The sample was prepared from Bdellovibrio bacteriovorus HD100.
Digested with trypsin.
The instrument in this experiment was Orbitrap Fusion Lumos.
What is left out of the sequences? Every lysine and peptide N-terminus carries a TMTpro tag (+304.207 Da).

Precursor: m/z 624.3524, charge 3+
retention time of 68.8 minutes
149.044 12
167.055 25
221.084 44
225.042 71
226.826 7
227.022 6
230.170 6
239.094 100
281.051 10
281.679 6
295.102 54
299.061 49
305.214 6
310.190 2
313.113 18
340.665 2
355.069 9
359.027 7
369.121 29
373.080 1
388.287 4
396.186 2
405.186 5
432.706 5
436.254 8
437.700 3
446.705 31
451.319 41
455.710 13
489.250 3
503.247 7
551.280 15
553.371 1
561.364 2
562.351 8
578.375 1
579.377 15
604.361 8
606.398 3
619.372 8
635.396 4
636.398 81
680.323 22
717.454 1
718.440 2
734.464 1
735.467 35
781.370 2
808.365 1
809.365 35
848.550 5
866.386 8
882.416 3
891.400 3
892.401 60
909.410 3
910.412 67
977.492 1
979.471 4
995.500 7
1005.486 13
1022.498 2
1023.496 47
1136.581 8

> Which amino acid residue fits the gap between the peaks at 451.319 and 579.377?
The spacing comes out at 128.058. That corresponds to glutamine (Q), residue mass 128.059.

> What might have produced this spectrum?
MDEETLIVGQK (high)

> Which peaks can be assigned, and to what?
281.68 [y_2-NH3 2+], 305.21 [cleaved tag], 310.19 [y_3-NH3 2+], 436.25 [b_1], 451.32 [y_1], 551.28 [b_2], 561.36 [y_2-H2O], 562.35 [y_2-NH3], 579.38 [y_2], 619.37 [y_3-NH3], 636.40 [y_3], 680.32 [b_3], 717.45 [y_4-H2O], 718.44 [y_4-NH3], 735.47 [y_4], 781.37 [a_4], 809.37 [b_4], 848.55 [y_5], 882.42 [a_5], 892.40 [b_5-H2O], 910.41 [b_5], 995.50 [a_6], 1005.49 [b_6-H2O], 1023.50 [b_6], 1136.58 [b_7]

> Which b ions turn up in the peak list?
b1, b2, b3, b4, b5, b6 and b7.